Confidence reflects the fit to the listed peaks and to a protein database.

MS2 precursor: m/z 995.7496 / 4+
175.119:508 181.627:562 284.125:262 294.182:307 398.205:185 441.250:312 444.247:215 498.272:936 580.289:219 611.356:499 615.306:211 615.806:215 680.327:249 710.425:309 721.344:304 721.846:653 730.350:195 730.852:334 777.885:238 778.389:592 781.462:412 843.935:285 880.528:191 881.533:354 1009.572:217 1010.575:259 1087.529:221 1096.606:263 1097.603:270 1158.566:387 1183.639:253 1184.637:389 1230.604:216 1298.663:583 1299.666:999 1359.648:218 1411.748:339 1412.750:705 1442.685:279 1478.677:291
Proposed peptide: LASLTDGSSPVSFLIWTTQPWTIPANQAVC[Carbamidomethyl]YMPEAK
Probability correct: 60%
Not ruled out: other (prob. 40%)
Observed mass: 3978.969 Da
Peak annotations: 444.247 [y4]; 1359.648 [y23^2+]; 1478.677 [y13]
Further peaks fit a co-eluting peptide: TGPAATTLSDTAAAETLIDSSEVAVIGFFK (3+), giving 294.182 [y2]; 398.205 [b5]; 441.250 [y3]; 498.272 [y4]; 611.356 [y5]; 710.425 [y6]; 781.462 [y7]; 880.528 [y8]; 1009.572 [y9]; 1087.529 [b12]; 1096.606 [y10]; 1158.566 [b13]; 1183.639 [y11]; 1298.663 [y12]; 1411.748 [y13]

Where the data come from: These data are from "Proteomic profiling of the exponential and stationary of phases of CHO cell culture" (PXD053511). The origin of the sample is Cricetulus griseus. Sample details: strain: CHO-K1GS (non-antibody producing); material: cell pellet; medium: CD FortiCHO with 4 mM L-glutamine; treatment: cycloheximide before harvest; dose: 100 µg/ml for 5 min; time: 96 h (exponential phase). For digestion, trypsin was used. Instrument: Orbitrap Eclipse (fragmentation by HCD).